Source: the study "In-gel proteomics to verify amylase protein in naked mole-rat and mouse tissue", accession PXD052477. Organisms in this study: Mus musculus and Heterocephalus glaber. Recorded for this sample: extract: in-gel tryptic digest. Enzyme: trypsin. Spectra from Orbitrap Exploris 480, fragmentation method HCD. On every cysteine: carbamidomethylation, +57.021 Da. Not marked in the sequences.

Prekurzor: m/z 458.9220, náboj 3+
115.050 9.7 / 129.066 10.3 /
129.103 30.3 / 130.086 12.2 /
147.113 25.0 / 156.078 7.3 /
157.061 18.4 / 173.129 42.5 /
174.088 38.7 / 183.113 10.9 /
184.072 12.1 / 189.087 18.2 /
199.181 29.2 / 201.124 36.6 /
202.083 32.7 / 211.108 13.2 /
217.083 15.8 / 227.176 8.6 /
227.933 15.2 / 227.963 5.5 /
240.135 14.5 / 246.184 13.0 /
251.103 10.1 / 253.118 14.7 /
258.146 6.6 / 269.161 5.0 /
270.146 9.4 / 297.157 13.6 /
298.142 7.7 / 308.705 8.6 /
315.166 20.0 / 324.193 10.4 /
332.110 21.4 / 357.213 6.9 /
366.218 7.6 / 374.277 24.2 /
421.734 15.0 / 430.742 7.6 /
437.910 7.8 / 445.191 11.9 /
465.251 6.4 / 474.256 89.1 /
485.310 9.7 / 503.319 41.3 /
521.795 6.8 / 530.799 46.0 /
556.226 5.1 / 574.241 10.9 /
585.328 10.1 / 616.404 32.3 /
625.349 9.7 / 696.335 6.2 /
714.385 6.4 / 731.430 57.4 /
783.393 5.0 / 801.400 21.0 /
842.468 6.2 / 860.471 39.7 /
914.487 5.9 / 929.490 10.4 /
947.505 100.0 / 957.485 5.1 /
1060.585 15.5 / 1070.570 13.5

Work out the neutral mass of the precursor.
1373.744 Da. Working: subtract the proton mass 1.00728 from the m/z, then multiply by 3.

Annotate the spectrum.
[(947.505, "y8"), (474.256, "y8²⁺"), (731.430, "y6"), (530.799, "y9²⁺"), (173.129, "int SL-CO"), (503.319, "y4"), (860.471, "y7"), (174.088, "a2"), (201.124, "int SL"), (202.083, "b2"), (616.404, "y5"), (129.103, "y1-H2O"), (199.181, "int LL-CO"), (147.113, "y1"), (374.277, "y3"), (332.110, "int SED"), (315.166, "b3"), (189.087, "int SE-CO"), (217.083, "int SE"), (1060.585, "y9"), (421.734, "y7-H2O²⁺"), (240.135, "int EK-H2O"), (297.157, "b3-H2O"), (246.184, "y2"), (130.086, "y1-NH3"), (184.072, "b2-H2O"), (445.191, "int LSED"), (183.113, "int SL-H2O"), (929.490, "y8-H2O"), (485.310, "y4-H2O"), (308.705, "y5²⁺"), (227.176, "int LL"), (298.142, "b3-NH3"), (366.218, "y6²⁺"), (430.742, "y7²⁺"), (357.213, "y6-H2O²⁺"), (521.795, "y9-H2O²⁺"), (258.146, "int EK"), (465.251, "y8-H2O²⁺"), (842.468, "y7-H2O")]

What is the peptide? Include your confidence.
NSLLSEDLEKVK
Estimated confidence: high, 99%

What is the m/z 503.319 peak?
For m/z 503.319, the assignment is y4: the last 4 residues (EKVK), charge 1+.

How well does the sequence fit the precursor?
The computed m/z is 458.9207; the error is therefore +2.9 ppm.

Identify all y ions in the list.
y1, y2, y3, y4, y5, y6, y7, y8 and y9.

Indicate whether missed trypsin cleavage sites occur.
It contains 1, located after K10.